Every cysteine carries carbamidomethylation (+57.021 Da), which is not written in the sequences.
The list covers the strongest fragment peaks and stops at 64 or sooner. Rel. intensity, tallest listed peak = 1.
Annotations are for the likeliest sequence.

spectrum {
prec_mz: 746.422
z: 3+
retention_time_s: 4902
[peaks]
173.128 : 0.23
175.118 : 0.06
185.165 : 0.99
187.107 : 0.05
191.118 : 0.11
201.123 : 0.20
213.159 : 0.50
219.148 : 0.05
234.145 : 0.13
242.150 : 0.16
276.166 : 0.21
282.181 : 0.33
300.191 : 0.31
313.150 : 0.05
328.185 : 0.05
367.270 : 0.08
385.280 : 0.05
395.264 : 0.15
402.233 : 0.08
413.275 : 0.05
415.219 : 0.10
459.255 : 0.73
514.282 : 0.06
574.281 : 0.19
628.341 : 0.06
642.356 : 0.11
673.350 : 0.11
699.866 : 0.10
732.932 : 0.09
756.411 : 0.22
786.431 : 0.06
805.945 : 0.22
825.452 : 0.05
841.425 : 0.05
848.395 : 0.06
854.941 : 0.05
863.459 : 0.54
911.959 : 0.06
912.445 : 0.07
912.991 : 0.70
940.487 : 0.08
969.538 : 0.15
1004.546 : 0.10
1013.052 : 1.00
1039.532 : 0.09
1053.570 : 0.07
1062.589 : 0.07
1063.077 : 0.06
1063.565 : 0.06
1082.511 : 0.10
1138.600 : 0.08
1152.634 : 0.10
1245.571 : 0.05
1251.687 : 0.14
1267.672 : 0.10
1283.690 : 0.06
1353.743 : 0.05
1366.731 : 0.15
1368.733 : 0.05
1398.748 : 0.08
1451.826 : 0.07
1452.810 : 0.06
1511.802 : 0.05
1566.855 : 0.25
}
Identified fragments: 173.128 SI-CO internal; 185.165 a2; 187.107 VS internal; 201.123 SI internal; 213.159 b2; 234.145 y2; 282.181 b3-H2O; 300.191 b3; 313.150 GPAS internal; 328.185 IVD internal; 385.280 a4; 395.264 b4-H2O; 402.233 y4; 413.275 b4; 415.219 SIVD internal; 459.255 y5; 574.281 y6; 642.356 y12²⁺; 673.350 y7; 699.866 y13²⁺; 756.411 y14²⁺; 786.431 y8; 805.945 y15²⁺; 854.941 y16-NH3²⁺; 863.459 y16²⁺; 912.991 y17²⁺; 969.538 y18²⁺; 1004.546 y19-NH3²⁺; 1013.052 y19²⁺; 1053.570 y20-H2O²⁺; 1062.589 y20²⁺; 1451.826 b13; 1511.802 y14
Possible sequences: {"LVSIVDVIDQNRVLVDGPASK": 0.99}
Theoretical neutral mass: 2236.2427 Da
Share of listed intensity explained: 74%
Source protein: Large ribosomal subunit protein eL14 (A0A7M7QFP8)
Taxon: Nasonia vitripennis
Stretches of unproven order: Q10-V13, P18-A19, S20-K21

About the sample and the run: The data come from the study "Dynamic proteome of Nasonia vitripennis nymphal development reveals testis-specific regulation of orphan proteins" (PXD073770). The sample was sourced from Nasonia vitripennis. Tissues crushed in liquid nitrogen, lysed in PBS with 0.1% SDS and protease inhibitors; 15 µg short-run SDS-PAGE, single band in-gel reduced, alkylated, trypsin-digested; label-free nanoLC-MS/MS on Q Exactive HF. Proteolysis: trypsin. The experiment used Q Exactive HF as its mass spectrometer.